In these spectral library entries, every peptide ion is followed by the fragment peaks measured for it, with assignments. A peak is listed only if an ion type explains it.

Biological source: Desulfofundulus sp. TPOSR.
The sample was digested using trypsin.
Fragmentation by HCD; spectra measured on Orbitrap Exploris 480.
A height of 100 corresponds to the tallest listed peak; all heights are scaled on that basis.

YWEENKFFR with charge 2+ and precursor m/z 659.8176
120.0816 (3) imm(F)
136.0763 (33) imm(Y)
159.0924 (14) imm(W)
175.1197 (11) y1
316.1310 (3) internal WE
322.1544 (34) a2
350.1512 (22) b2
469.2583 (13) y3
476.2405 (6) y7-H2O 2+
479.1936 (4) b3
485.2444 (10) y7 2+
569.7715 (11) y8-NH3 2+
578.2850 (31) y8 2+
597.3543 (7) y4
651.3094 (8) prec-NH3 2+
711.3976 (19) y5
823.4178 (3) y6-NH3
840.4406 (36) y6
951.4739 (8) y7-H2O
952.4611 (9) y7-NH3
969.4834 (100) y7
1155.5634 (14) y8
Estimated confidence: 99%